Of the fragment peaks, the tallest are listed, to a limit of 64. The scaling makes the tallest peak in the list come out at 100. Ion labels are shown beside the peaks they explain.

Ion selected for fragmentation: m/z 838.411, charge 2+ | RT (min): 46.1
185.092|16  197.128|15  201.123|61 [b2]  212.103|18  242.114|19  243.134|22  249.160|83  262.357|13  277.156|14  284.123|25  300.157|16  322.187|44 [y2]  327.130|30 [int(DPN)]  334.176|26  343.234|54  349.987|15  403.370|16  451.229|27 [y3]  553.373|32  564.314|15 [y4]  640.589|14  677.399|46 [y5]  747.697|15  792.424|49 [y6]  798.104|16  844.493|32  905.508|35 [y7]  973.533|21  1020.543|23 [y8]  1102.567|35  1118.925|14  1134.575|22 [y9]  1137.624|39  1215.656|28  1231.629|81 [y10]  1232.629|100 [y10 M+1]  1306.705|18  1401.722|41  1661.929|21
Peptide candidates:
1. SLEDPNDIDIIEFR - 99%
Monoisotopic mass: 1674.8101 Da | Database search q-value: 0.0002 | Source protein: Transcription termination/antitermination protein NusA (nusA, Q8KFT2) | Protein's organism: Chlorobaculum tepidum | Observed mass: 1674.807 Da

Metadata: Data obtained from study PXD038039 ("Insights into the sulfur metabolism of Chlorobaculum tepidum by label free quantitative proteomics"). The sample analysed here came from Chlorobaculum tepidum TLS. The sample: material: extracellular sulfur globules; time: 20 hours post incubation. Proteolysis: trypsin. Fragmentation mode: HCD.